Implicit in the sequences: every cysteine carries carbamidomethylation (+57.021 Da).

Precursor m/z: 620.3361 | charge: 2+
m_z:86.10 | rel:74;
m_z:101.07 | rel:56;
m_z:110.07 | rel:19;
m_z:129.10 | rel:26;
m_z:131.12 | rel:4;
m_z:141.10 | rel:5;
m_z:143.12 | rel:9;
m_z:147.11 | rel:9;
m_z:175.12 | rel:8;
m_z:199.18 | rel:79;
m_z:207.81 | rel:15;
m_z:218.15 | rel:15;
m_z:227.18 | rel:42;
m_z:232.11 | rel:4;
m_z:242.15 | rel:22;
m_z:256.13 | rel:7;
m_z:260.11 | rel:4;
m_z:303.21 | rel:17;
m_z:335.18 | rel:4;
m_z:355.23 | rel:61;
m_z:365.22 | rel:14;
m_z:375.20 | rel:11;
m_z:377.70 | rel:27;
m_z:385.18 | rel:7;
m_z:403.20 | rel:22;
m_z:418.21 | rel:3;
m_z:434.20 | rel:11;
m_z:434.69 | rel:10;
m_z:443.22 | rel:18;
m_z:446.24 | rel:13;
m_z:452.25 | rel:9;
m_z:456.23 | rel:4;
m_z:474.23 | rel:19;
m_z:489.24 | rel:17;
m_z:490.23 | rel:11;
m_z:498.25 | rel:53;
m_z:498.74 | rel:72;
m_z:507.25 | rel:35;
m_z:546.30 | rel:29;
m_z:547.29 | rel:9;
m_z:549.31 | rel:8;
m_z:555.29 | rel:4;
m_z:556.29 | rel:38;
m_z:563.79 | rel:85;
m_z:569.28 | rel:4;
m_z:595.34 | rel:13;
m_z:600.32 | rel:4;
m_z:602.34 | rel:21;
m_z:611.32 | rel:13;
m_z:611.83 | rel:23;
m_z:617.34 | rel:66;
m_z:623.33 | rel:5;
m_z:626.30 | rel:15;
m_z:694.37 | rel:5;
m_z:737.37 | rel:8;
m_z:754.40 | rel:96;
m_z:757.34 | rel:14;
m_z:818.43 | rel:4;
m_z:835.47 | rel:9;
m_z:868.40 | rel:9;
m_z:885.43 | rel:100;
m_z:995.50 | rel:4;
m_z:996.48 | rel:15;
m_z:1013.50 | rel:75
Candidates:
1) ILQMHANERK, 99%
Modified residues: none
Formula: C52H90N18O15S
Monoisotopic mass: 1238.6554 Da
Mass error: +1.8 ppm
Cleavages seen: 8 of 9
Measured neutral mass: 1238.658 Da
Peak annotations: 885.43 (y7), 754.40 (y6), 563.79 (y9²⁺), 199.18 (a2), 1013.50 (y8), 86.10 (L/I immonium), 498.74 (y8-NH3²⁺), 617.34 (y5), 355.23 (b3), 101.07 (Q immonium), 498.25 (y8-H2O²⁺), 227.18 (b2), 507.25 (y8²⁺), 546.30 (y4), 377.70 (y6²⁺), 129.10 (y1-H2O), 611.83 (parent-NH3²⁺), 242.15 (int. LQ), 110.07 (H immonium), 443.22 (y7²⁺), 303.21 (y2), 611.32 (parent-H2O²⁺), 595.34 (a5), 868.40 (y7-NH3), 147.11 (y1), 547.29 (b9²⁺), 737.37 (y6-NH3), 623.33 (b5), 694.37 (b6), 555.29 (y9-NH3²⁺), 600.32 (y5-NH3), 232.11 (int. QM-CO), 260.11 (int. QM), 995.50 (y8-H2O)

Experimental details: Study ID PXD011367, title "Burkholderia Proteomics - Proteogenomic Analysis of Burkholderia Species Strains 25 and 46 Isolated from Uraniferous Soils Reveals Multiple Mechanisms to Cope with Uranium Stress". Sample source (organism): Burkholderia sp. H5.7(2011). Sample conditions: strain: SRS-46; genome: SAMN08567954; material: cells; treatment: untreated (no uranium); dose: 0 µM uranium; time: 1 day; medium: 4 M medium with 0.04% yeast extract. The protein sample was treated with trypsin for digestion. The instrument used was Q Exactive.